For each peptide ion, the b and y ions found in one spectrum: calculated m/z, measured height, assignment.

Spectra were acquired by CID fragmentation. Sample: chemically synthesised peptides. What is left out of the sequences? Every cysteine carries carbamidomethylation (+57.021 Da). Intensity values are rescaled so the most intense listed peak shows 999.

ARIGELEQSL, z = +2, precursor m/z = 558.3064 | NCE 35
219.134 / 245 [y2]
228.146 / 82 [b2]
264.150 / 1 [b5(2+)]
320.692 / 4 [b6(2+)]
341.230 / 37 [b3]
347.193 / 128 [y3]
385.214 / 46 [b7(2+)]
398.251 / 37 [b4]
449.243 / 155 [b8(2+)]
476.235 / 98 [y4]
492.759 / 999 [b9(2+)]
522.788 / 10 [y9(2+)]
527.294 / 274 [b5]
589.319 / 110 [y5]
640.378 / 318 [b6]
718.362 / 16 [y6]
769.420 / 501 [b7]
775.383 / 25 [y7]
888.467 / 139 [y8]
897.479 / 618 [b8]
984.511 / 84 [b9]
1044.568 / 1 [y9]

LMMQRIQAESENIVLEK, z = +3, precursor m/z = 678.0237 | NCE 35
245.132 / 62 [b2]
276.155 / 15 [y2]
301.200 / 2 [y5(2+)]
330.670 / 7 [b5(2+)]
358.221 / 6 [y6(2+)]
376.172 / 8 [b3]
387.212 / 11 [b6(2+)]
389.239 / 50 [y3]
422.742 / 8 [y7(2+)]
451.241 / 58 [b7(2+)]
466.258 / 15 [y8(2+)]
486.760 / 44 [b8(2+)]
488.308 / 54 [y4]
504.231 / 16 [b4]
530.780 / 11 [y9(2+)]
551.281 / 63 [b9(2+)]
566.298 / 24 [y10(2+)]
594.797 / 30 [b10(2+)]
601.392 / 17 [y5]
630.328 / 36 [y11(2+)]
659.318 / 68 [b11(2+)]
660.332 / 122 [b5]
686.870 / 2 [y12(2+)]
715.435 / 55 [y6]
716.340 / 38 [b12(2+)]
764.920 / 47 [y13(2+)]
772.882 / 90 [b13(2+)]
773.416 / 90 [b6]
822.416 / 62 [b14(2+)]
828.949 / 154 [y14(2+)]
844.477 / 39 [y7]
878.958 / 40 [b15(2+)]
894.470 / 999 [y15(2+)]
901.475 / 26 [b7]
931.509 / 111 [y8]
943.479 / 37 [b16(2+)]
959.990 / 89 [y16(2+)]
972.512 / 15 [b8]
1060.552 / 38 [y9]
1101.554 / 16 [b9]
1131.589 / 67 [y10]
1188.586 / 1 [b10]
1259.648 / 9 [y11]
1431.672 / 1 [b12]
1643.824 / 1 [b14]

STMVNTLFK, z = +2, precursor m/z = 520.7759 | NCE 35
147.113 / 1 [y1]
189.087 / 181 [b2]
294.181 / 134 [y2]
311.682 / 9 [y5(2+)]
320.127 / 72 [b3]
361.216 / 6 [y6(2+)]
407.265 / 58 [y3]
419.196 / 185 [b4]
426.736 / 380 [y7(2+)]
477.260 / 57 [y8(2+)]
508.313 / 97 [y4]
533.239 / 24 [b5]
622.356 / 401 [y5]
634.286 / 13 [b6]
721.424 / 568 [y6]
747.371 / 51 [b7]
852.465 / 999 [y7]
894.439 / 89 [b8]

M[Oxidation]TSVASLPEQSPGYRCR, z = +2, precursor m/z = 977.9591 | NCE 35
335.150 / 24 [y2]
336.122 / 4 [b3]
435.191 / 2 [b4]
491.251 / 13 [y3]
506.228 / 12 [b5]
512.243 / 46 [y8(2+)]
593.260 / 19 [b6]
625.291 / 178 [y10(2+)]
654.314 / 17 [y4]
681.833 / 82 [y11(2+)]
706.344 / 31 [b7]
711.336 / 26 [y5]
725.349 / 44 [y12(2+)]
760.867 / 50 [y13(2+)]
803.397 / 4 [b8]
808.388 / 114 [y6]
810.402 / 78 [y14(2+)]
810.888 / 78 [b15(2+)]
853.918 / 179 [y15(2+)]
895.420 / 110 [y7]
904.441 / 108 [y16(2+)]
932.439 / 999 [b9]
1023.479 / 267 [y8]
1060.498 / 6 [b10]
1147.530 / 14 [b11]
1152.521 / 11 [y9]
1244.583 / 3 [b12]
1249.574 / 109 [y10]
1301.604 / 9 [b13]
1362.658 / 15 [y11]
1449.690 / 15 [y12]
1464.667 / 5 [b14]
1520.727 / 15 [y13]
1620.769 / 12 [b15]
1706.828 / 6 [y15]
1780.799 / 28 [b16]

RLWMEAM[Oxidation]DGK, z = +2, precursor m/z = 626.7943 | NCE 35
204.134 / 319 [y2]
269.121 / 1 [y5(2+)]
270.192 / 23 [b2]
319.161 / 96 [y3]
394.200 / 7 [b6(2+)]
399.162 / 6 [y7(2+)]
456.272 / 78 [b3]
466.197 / 43 [y4]
525.231 / 6 [b8(2+)]
537.234 / 192 [y5]
548.744 / 2 [y9(2+)]
553.742 / 26 [b9(2+)]
587.312 / 170 [b4]
666.276 / 99 [y6]
716.355 / 311 [b5]
787.392 / 114 [b6]
797.317 / 50 [y7]
934.427 / 212 [b7]
983.396 / 50 [y8]
1049.454 / 999 [b8]
1096.480 / 57 [y9]
1106.476 / 174 [b9]

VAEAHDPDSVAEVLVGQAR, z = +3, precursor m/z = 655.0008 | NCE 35
216.122 / 1 [y4(2+)]
246.156 / 39 [y2]
265.656 / 1 [y5(2+)]
300.155 / 10 [b3]
312.143 / 3 [b6(2+)]
322.198 / 4 [y6(2+)]
360.669 / 2 [b7(2+)]
371.732 / 9 [y7(2+)]
374.215 / 121 [y3]
418.183 / 2 [b8(2+)]
431.236 / 724 [y4]
436.253 / 6 [y8(2+)]
461.699 / 6 [b9(2+)]
471.772 / 9 [y9(2+)]
508.251 / 5 [b5]
511.233 / 15 [b10(2+)]
521.306 / 3 [y10(2+)]
530.305 / 376 [y5]
546.751 / 25 [b11(2+)]
611.273 / 211 [b12(2+)]
622.336 / 12 [y12(2+)]
623.278 / 14 [b6]
643.389 / 207 [y6]
660.807 / 143 [b13(2+)]
670.862 / 3 [y13(2+)]
717.349 / 724 [b14(2+)]
720.331 / 3 [b7]
728.376 / 6 [y14(2+)]
742.457 / 50 [y7]
766.883 / 999 [b15(2+)]
795.394 / 264 [b16(2+)]
796.905 / 9 [y15(2+)]
832.424 / 2 [y16(2+)]
835.358 / 15 [b8]
859.423 / 192 [b17(2+)]
871.500 / 31 [y8]
894.942 / 126 [b18(2+)]
896.945 / 4 [y17(2+)]
922.390 / 17 [b9]
932.463 / 2 [y18(2+)]
942.537 / 16 [y9]
1021.458 / 24 [b10]
1041.605 / 1 [y10]
1092.496 / 11 [b11]
1128.637 / 1 [y11]
1221.538 / 19 [b12]
1320.607 / 10 [b13]
1433.691 / 3 [b14]
1717.839 / 1 [b17]

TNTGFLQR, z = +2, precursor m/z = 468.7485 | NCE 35
175.119 / 92 [y1]
216.098 / 517 [b2]
282.169 / 3 [y4(2+)]
303.178 / 153 [y2]
317.146 / 173 [b3]
361.203 / 28 [y6(2+)]
374.167 / 46 [b4]
416.262 / 281 [y3]
418.225 / 33 [y7(2+)]
521.235 / 60 [b5]
563.330 / 154 [y4]
620.352 / 513 [y5]
634.320 / 39 [b6]
721.399 / 999 [y6]
762.378 / 41 [b7]
835.442 / 13 [y7]

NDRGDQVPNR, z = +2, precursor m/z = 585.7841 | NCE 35
175.119 / 67 [y1]
230.077 / 14 [b2]
289.162 / 27 [y2]
307.174 / 7 [y5(2+)]
386.178 / 336 [b3]
386.215 / 336 [y3]
393.180 / 6 [b7(2+)]
393.199 / 6 [y7(2+)]
443.200 / 34 [b4]
471.249 / 999 [y8(2+)]
485.283 / 84 [y4]
528.763 / 198 [y9(2+)]
558.227 / 866 [b5]
613.342 / 791 [y5]
686.285 / 88 [b6]
728.369 / 44 [y6]
785.354 / 503 [b7]
785.390 / 503 [y7]
882.406 / 12 [b8]
941.491 / 4 [y8]
996.449 / 125 [b9]
1056.518 / 4 [y9]

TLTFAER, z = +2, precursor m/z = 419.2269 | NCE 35
175.119 / 6 [y1]
215.139 / 294 [b2]
261.637 / 1 [y4(2+)]
304.162 / 16 [y2]
312.161 / 33 [y5(2+)]
316.187 / 53 [b3]
368.703 / 4 [y6(2+)]
375.199 / 51 [y3]
463.255 / 9 [b4]
522.267 / 134 [y4]
534.292 / 8 [b5]
623.315 / 999 [y5]
663.335 / 6 [b6]
736.399 / 5 [y6]

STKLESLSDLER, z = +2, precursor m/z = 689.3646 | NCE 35
304.162 / 25 [y2]
317.182 / 63 [b3]
323.674 / 3 [b6(2+)]
380.216 / 1 [b7(2+)]
410.214 / 17 [y7(2+)]
417.246 / 211 [y3]
430.266 / 277 [b4]
481.245 / 8 [b9(2+)]
531.277 / 18 [y9(2+)]
532.273 / 114 [y4]
559.309 / 219 [b5]
595.325 / 751 [y10(2+)]
602.309 / 14 [b11(2+)]
619.305 / 385 [y5]
646.341 / 163 [b6]
732.389 / 211 [y6]
759.425 / 135 [b7]
819.421 / 719 [y7]
846.457 / 40 [b8]
948.463 / 999 [y8]
961.484 / 148 [b9]
1061.547 / 763 [y9]
1074.568 / 27 [b10]
1189.642 / 40 [y10]
1203.610 / 56 [b11]
1290.690 / 1 [y11]

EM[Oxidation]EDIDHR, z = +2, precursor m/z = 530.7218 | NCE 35
175.119 / 105 [y1]
277.085 / 36 [b2]
312.178 / 341 [y2]
328.162 / 28 [y5(2+)]
406.128 / 26 [b3]
427.205 / 263 [y3]
521.155 / 999 [b4]
540.289 / 174 [y4]
634.239 / 95 [b5]
655.316 / 134 [y5]
749.266 / 82 [b6]
784.358 / 93 [y6]
886.325 / 120 [b7]
931.394 / 23 [y7]

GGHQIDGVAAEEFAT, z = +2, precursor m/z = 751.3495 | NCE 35
252.109 / 8 [b3]
333.154 / 1 [b7(2+)]
338.171 / 32 [y3]
380.168 / 40 [b4]
418.206 / 4 [b9(2+)]
453.725 / 8 [b10(2+)]
467.214 / 45 [y4]
493.252 / 100 [b5]
518.246 / 20 [b11(2+)]
582.768 / 136 [b12(2+)]
596.256 / 96 [y5]
608.279 / 169 [b6]
656.302 / 528 [b13(2+)]
665.300 / 39 [b7]
667.293 / 70 [y6]
691.820 / 999 [b14(2+)]
694.328 / 7 [y13(2+)]
722.839 / 5 [y14(2+)]
738.330 / 147 [y7]
764.369 / 404 [b8]
835.406 / 258 [b9]
837.399 / 15 [y8]
894.420 / 74 [y9]
906.443 / 281 [b10]
1009.447 / 60 [y10]
1035.485 / 246 [b11]
1122.531 / 16 [y11]
1164.528 / 265 [b12]
1250.590 / 9 [y12]
1311.596 / 101 [b13]
1382.634 / 7 [b14]

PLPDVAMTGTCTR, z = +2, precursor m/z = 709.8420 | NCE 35
211.144 / 15 [b2]
276.167 / 9 [y2]
308.197 / 1 [b3]
423.224 / 20 [b4]
436.197 / 21 [y3]
449.199 / 4 [y8(2+)]
498.734 / 5 [y9(2+)]
522.292 / 51 [b5]
537.245 / 40 [y4]
556.247 / 5 [y10(2+)]
593.329 / 52 [b6]
594.266 / 129 [y5]
604.774 / 999 [y11(2+)]
661.316 / 35 [y12(2+)]
695.314 / 123 [y6]
724.370 / 40 [b7]
825.417 / 34 [b8]
826.355 / 123 [y7]
882.439 / 15 [b9]
897.392 / 163 [y8]
983.487 / 9 [b10]
996.460 / 59 [y9]
1111.487 / 20 [y10]
1143.517 / 18 [b11]
1208.540 / 286 [y11]
1244.565 / 7 [b12]
1321.624 / 2 [y12]

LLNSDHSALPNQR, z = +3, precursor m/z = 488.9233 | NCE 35
175.119 / 5 [y1]
209.114 / 1 [y3(2+)]
227.175 / 363 [b2]
257.640 / 368 [y4(2+)]
303.178 / 19 [y2]
314.182 / 55 [y5(2+)]
340.672 / 11 [b6(2+)]
341.218 / 43 [b3]
349.701 / 3 [y6(2+)]
384.188 / 22 [b7(2+)]
393.217 / 13 [y7(2+)]
417.220 / 76 [y3]
419.706 / 75 [b8(2+)]
428.250 / 13 [b4]
514.273 / 999 [y4]
519.260 / 60 [y9(2+)]
524.775 / 20 [b10(2+)]
543.277 / 5 [b5]
562.776 / 127 [y10(2+)]
581.796 / 4 [b11(2+)]
627.357 / 78 [y5]
645.826 / 5 [b12(2+)]
676.339 / 277 [y12(2+)]
680.336 / 16 [b6]
698.394 / 33 [y6]
767.368 / 4 [b7]
785.426 / 25 [y7]
838.405 / 230 [b8]
922.485 / 2 [y8]
951.489 / 167 [b9]
1037.512 / 1 [y9]
1124.544 / 1 [y10]
1162.585 / 1 [b11]